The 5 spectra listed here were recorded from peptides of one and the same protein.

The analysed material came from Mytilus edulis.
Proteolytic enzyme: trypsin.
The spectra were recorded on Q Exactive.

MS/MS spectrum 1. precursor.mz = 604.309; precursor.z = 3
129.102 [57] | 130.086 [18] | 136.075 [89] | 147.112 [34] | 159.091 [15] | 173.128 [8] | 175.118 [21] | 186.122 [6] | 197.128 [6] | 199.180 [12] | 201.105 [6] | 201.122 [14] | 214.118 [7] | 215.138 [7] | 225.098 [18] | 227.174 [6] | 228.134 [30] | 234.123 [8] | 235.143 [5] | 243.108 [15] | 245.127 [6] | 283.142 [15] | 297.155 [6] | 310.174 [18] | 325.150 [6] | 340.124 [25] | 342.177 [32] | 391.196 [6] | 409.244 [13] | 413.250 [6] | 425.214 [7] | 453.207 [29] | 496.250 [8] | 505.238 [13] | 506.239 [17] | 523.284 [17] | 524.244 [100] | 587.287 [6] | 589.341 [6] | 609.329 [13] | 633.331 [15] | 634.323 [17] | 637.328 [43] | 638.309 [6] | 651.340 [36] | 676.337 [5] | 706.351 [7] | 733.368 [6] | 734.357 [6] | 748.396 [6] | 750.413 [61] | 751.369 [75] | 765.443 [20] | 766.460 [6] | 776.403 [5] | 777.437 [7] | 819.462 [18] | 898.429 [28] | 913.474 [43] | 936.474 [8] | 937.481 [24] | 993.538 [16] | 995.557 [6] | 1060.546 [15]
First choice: HSDIALNFYVQNVYK (high)
Identified fragments:
524.244 b5
136.075 immonium Y
751.369 b7
750.413 y6
129.102 y1-H2O
637.328 b6
913.474 y7
651.340 y5
147.112 y1
342.177 internal-VQN
228.134 internal-LN
453.207 b4
898.429 b8
340.124 b3
310.174 y2
130.086 y1-NH3
225.098 b2
523.284 y4
506.239 b5-H2O
634.323 y5-NH3
243.108 internal-QN
1060.546 y8
609.329 a6
505.238 internal-YVQN
409.244 y3
496.250 a5
425.214 a4
214.118 internal-NV
733.368 b7-H2O
186.122 internal-NV-CO
391.196 internal-YVQ

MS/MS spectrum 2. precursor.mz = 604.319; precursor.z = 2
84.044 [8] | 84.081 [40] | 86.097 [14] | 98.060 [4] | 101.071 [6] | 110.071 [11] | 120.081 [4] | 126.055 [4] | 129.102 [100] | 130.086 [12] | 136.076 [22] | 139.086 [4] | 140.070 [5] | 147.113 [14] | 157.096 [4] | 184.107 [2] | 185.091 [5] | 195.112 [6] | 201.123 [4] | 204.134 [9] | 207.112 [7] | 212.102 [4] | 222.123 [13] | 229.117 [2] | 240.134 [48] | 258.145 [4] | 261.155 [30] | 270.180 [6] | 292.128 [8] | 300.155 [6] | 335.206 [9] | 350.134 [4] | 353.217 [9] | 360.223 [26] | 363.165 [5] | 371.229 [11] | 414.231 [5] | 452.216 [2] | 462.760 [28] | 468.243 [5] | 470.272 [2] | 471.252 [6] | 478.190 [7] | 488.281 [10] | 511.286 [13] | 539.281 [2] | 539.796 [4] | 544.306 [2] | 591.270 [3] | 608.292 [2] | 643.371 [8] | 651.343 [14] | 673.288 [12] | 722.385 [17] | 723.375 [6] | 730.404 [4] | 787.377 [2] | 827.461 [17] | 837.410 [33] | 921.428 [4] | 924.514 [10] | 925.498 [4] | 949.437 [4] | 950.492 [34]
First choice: EKLDAYQVGGK (high)
Identified fragments:
129.102 y1-H2O
240.134 b2-H2O
84.081 immonium K-NH3
950.492 y9
837.410 y8
261.155 y3
360.223 y4
136.076 immonium Y
722.385 y7
147.113 y1
86.097 immonium L/I
651.343 y6
130.086 y1-NH3
371.229 b3
488.281 y5
204.134 y2
353.217 b3-H2O
292.128 internal-YQ
84.044 immonium E-H2O
478.190 internal-DAYQ
471.252 y5-NH3
300.155 internal-LDA
101.071 immonium Q
363.165 internal-AYQ
468.243 b4-H2O
258.145 b2
157.096 internal-VG
539.796 y10²⁺
350.134 internal-DAY
201.123 internal-LD-CO
539.281 b5-H2O
229.117 internal-LD

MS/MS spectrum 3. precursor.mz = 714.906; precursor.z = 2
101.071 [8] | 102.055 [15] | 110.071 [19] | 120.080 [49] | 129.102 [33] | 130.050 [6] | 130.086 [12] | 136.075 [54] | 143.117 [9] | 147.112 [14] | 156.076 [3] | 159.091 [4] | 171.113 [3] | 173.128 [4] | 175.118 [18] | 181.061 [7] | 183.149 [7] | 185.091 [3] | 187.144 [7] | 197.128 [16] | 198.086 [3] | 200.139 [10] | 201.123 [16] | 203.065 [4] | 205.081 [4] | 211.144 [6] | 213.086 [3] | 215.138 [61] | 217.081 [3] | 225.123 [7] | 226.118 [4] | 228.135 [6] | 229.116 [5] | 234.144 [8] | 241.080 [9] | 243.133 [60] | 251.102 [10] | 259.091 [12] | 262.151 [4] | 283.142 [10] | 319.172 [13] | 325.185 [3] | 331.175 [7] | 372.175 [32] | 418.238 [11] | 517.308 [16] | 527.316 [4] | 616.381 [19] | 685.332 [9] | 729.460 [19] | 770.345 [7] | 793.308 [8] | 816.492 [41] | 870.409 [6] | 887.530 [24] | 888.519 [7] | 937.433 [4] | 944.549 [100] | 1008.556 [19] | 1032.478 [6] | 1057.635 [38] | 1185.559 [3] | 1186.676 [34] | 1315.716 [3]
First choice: IEELGASLVVVGSR (high)
Identified fragments:
944.549 y10
215.138 a2
243.133 b2
816.492 y8
1057.635 y11
1186.676 y12
372.175 b3
887.530 y9
729.460 y7
616.381 y6
175.118 y1
517.308 y5
201.123 internal-SL
102.055 immonium E
319.172 y3
259.091 internal-EE
418.238 y4
241.080 internal-EE-H2O
143.117 internal-LG-CO
225.123 b2-H2O
262.151 y2
173.128 internal-SL-CO
171.113 internal-LG
1315.716 y13

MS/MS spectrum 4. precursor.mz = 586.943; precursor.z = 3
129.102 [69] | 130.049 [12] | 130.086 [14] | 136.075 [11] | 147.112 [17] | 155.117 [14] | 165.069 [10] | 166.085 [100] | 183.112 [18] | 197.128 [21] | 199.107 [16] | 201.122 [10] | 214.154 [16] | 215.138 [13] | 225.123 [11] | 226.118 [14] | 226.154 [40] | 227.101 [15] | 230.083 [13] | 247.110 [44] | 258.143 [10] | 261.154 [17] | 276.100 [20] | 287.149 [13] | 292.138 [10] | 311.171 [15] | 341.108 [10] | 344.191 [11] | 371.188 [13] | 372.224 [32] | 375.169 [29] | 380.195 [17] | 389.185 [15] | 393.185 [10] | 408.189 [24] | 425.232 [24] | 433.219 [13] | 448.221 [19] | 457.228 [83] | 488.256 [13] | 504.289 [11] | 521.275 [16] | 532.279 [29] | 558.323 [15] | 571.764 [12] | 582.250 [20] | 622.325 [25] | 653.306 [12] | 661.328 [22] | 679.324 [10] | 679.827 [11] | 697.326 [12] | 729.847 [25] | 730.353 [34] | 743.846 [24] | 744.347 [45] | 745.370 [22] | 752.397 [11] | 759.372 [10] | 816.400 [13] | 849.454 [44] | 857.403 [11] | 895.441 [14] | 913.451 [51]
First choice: VM(+15.99)QLEGGDPGHTIM(+15.99)NK (high)
Identified fragments:
457.228 y8²⁺
129.102 y1-H2O
913.451 y8
247.110 b2
849.454 y8-CH4SO
375.169 b3
622.325 y5
408.189 y3
425.232 y8-CH4SO²⁺
448.221 y8-H2O²⁺
183.112 b2-CH4SO
261.154 y2
380.195 y6²⁺
147.112 y1
521.275 y4
389.185 internal-M(+15.99)QL
558.323 y5-CH4SO
311.171 b3-CH4SO
895.441 y8-H2O
130.086 y1-NH3
371.188 y6-H2O²⁺
488.256 b4
816.400 y7
571.764 y11²⁺
653.306 internal-PGHTIM(+15.99)
752.397 y7-CH4SO
344.191 y3-CH4SO
759.372 y6
292.138 internal-PGH
393.185 internal-PGHT

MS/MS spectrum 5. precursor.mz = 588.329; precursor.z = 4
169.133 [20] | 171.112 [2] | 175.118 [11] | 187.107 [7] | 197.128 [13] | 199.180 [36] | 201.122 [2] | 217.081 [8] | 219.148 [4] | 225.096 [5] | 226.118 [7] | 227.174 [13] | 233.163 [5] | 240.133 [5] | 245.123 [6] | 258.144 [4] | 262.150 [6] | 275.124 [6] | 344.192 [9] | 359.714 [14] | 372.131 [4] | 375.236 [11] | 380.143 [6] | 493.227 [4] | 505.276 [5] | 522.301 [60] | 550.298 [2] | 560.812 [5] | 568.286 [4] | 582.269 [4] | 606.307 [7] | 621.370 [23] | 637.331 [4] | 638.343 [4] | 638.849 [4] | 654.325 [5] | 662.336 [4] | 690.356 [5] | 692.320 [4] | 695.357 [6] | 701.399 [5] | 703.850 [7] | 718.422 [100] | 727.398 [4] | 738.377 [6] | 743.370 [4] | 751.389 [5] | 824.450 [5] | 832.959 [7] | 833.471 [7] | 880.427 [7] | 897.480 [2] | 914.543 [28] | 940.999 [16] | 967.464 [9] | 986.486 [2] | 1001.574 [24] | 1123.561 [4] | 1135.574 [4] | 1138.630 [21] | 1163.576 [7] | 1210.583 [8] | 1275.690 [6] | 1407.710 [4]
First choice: ILGSVSEYILHHSPVPVFISR (high)
Identified fragments:
718.422 y6
522.301 y4
199.180 a2
914.543 y8
1001.574 y9
621.370 y5
1138.630 y10
169.133 internal-PV-CO
940.999 y16²⁺
359.714 y6²⁺
197.128 internal-PV
227.174 b2
375.236 y3
175.118 y1
217.081 internal-SE
832.959 y14²⁺
187.107 internal-SV
1275.690 y11
275.124 internal-HH
380.143 internal-SEY
262.150 y2
245.123 y2-NH3
824.450 y14-NH3²⁺
701.399 y6-NH3
560.812 y10-H2O²⁺
240.133 internal-LGS-H2O
505.276 y4-NH3
225.096 internal-HS
493.227 internal-SEYI
638.849 y11²⁺ 13C
638.343 y11²⁺
258.144 internal-LGS
171.112 internal-LG
897.480 y15²⁺
201.122 internal-IS

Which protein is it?
UspA domain-containing protein (MEDL_60916, A0A8S3UYX3).

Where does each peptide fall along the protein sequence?
HSDIALNFYVQNVYK (21-35), EKLDAYQVGGK (86-96), VMQLEGGDPGHTIMNK (97-112), IEELGASLVVVGSR (113-126), ILGSVSEYILHHSPVPVFISR (135-155).

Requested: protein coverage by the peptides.
Coverage = 77/156 residues = 49%.